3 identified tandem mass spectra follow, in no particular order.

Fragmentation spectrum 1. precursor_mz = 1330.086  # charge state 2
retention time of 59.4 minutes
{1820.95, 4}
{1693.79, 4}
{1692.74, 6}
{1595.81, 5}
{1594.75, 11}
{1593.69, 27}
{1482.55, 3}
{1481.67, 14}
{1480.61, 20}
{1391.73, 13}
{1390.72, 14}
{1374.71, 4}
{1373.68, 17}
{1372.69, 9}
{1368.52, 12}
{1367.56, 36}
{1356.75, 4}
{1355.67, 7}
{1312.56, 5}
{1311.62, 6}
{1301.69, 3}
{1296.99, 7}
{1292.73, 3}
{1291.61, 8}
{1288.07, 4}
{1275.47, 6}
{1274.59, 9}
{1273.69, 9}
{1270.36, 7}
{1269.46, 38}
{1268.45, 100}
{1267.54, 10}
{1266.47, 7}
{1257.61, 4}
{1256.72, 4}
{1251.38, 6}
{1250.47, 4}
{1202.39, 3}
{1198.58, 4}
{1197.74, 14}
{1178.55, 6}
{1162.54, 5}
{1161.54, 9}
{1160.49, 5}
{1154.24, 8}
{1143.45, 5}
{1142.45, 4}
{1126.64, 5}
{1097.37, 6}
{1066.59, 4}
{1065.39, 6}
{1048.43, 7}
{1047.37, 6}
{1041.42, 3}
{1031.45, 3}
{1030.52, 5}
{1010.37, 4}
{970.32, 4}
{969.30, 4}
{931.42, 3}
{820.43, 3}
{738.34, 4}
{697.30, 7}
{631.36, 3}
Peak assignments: 970.32 = y7, 1368.52 = y11, 1481.67 = y12 +L, 1594.75 = y13 +L, 1065.39 = b9, 1178.55 = b10 +L, 1291.61 = b11 +L, 1390.72 = b12 +V, 1251.38 = y10-H2O, 820.43 = b7-H2O, 1047.37 = b9-H2O, 1048.43 = b9-NH3, 1160.49 = b10-H2O, 1161.54 = b10-NH3, 1273.69 = b11-H2O, 1274.59 = b11-NH3, 1372.69 = b12-H2O, 1373.68 = b12-NH3, 1066.59 = b9 13C, 1162.54 = b10-NH3 13C, 1275.47 = b11-NH3 13C, 1292.73 = b11 13C, 1374.71 = b12-NH3 13C, 1391.73 = b12 13C, 1482.55 = y12 13C, 1595.81 = y13 13C
Leading candidate: TYSWDNAQVLLVGNKC(cam)DM(ox)EDER
Confidence: strong, 90%
Share of listed intensity explained: 34%
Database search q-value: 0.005
From protein: Ras-related protein Rab-3A (Rab3a, P63011)
Residues: 122-143
Order not shown by the fragments: T1-V9, G13-K15, C16-R22

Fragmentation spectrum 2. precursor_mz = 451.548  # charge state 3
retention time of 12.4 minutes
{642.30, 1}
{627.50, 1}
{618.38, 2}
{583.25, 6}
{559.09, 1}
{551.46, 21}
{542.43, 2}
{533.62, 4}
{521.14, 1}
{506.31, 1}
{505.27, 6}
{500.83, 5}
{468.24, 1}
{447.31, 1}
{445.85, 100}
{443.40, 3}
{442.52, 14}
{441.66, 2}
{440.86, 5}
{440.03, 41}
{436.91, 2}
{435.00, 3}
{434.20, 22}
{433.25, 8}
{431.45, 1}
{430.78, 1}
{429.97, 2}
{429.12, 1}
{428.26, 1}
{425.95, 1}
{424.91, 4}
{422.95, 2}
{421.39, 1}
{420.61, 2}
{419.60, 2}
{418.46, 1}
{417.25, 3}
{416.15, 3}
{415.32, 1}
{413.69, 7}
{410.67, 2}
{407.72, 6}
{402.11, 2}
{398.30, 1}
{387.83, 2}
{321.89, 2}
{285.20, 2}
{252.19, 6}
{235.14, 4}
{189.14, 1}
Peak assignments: 505.27 = y5, 500.83 = y10++, 551.46 = y11++ +T, 252.19 = b2 +NH, 440.03 = b4 +TS, 424.91 = b8++, 235.14 = b2-NH3, 445.85 = p-H2O+++, 440.86 = b4 13C, 506.31 = y5 13C
Leading candidate: NHTSSSPHSGVSR
Confidence: very strong, 99%
Share of listed intensity explained: 61%
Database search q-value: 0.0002
From protein: Mitogen-activated protein kinase kinase kinase 3 (Map3k3, Q61084)
Residues: 126-138
Order not shown by the fragments: N1-H2, S5-H8, S9-R13

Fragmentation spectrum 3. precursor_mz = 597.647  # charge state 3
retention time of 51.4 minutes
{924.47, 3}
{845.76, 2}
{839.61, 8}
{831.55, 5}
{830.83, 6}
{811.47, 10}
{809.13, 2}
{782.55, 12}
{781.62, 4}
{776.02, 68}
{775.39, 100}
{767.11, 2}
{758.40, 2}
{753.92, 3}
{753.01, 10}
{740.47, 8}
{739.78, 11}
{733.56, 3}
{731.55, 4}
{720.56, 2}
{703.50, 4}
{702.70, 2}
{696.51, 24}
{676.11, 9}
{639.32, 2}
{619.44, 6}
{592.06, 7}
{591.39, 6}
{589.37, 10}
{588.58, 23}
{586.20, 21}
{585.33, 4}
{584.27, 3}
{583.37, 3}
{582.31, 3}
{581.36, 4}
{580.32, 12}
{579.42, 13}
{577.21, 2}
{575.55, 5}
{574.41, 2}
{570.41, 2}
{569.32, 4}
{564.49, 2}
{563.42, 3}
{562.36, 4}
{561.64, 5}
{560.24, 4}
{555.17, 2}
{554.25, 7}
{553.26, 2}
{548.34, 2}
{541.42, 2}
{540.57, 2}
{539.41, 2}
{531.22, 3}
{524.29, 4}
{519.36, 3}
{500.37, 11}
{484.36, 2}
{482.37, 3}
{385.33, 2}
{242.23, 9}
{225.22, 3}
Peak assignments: 524.29 = y4, 639.32 = y5 +D, 619.44 = y10++, 676.11 = y11++ +L, 739.78 = y12++ +Q, 775.39 = y13++ +A, 839.61 = y14++ +Q, 242.23 = b2 +LQ, 782.55 = b7
Leading candidate: LQAQLDLIEKDYADR
Confidence: very strong, 99%
Share of listed intensity explained: 31%
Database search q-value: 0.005
From protein: Fructosamine-3-kinase (Fn3k, Q9ER35)
Residues: 173-187
Order not shown by the fragments: D6-L7, I8-K10, Y12-R15

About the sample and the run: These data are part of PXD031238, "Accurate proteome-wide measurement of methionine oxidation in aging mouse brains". The sample was obtained from Mus musculus. The sample: strain: C57BL/6; material: brain cortex. Protease for the digest: trypsin. Tandem mass spectra were obtained on Orbitrap Fusion Lumos by means of CID fragmentation. MS2 resolution: low (0.5 m/z tolerance).